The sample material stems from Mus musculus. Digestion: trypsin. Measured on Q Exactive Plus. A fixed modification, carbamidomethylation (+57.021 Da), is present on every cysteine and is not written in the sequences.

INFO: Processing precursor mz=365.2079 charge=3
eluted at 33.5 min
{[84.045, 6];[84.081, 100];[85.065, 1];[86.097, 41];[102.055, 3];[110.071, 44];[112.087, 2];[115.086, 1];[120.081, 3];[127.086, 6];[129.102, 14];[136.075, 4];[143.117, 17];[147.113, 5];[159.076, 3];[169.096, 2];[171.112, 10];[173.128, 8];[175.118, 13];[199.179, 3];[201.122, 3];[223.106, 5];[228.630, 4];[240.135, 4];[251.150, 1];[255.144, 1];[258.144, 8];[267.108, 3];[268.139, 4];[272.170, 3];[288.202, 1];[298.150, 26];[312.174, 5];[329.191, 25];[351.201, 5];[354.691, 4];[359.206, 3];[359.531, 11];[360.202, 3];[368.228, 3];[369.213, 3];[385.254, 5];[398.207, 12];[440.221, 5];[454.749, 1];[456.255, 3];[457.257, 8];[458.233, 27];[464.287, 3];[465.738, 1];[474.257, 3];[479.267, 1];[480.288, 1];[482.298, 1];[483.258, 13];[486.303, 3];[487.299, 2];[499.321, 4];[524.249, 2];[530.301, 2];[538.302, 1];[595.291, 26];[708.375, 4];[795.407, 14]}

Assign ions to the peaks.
[(84.045, "Imm-E-H2O"), (84.081, "Imm-K-NH3"), (86.097, "Imm-L/I"), (102.055, "Imm-E"), (110.071, "Imm-H"), (112.087, "Imm-R-NH3"), (143.117, "internal GL-CO"), (169.096, "b2-NH3"), (171.112, "internal GL"), (173.128, "internal LS-CO"), (175.118, "y1"), (201.122, "internal LS"), (240.135, "internal GLS-H2O"), (251.150, "internal IH"), (255.144, "y2-NH3"), (258.144, "internal GLS"), (267.108, "internal HE"), (272.170, "y2"), (298.150, "y5 2+"), (329.191, "y3"), (354.691, "y6 2+"), (359.206, "p-H2O 3+"), (359.531, "p-NH3 3+"), (368.228, "b4-H2O"), (369.213, "b4-NH3"), (398.207, "y7 2+"), (440.221, "y4-H2O"), (454.749, "y8 2+"), (458.233, "y4"), (474.257, "y9-H2O 2+"), (482.298, "b5-NH3"), (483.258, "y9 2+"), (499.321, "b5"), (595.291, "y5"), (708.375, "y6"), (795.407, "y7")]

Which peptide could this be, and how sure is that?
KGLSIHEGPR (almost certain, 99%)

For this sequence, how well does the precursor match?
By calculation the m/z is 365.2086, which means an error of -1.9 ppm.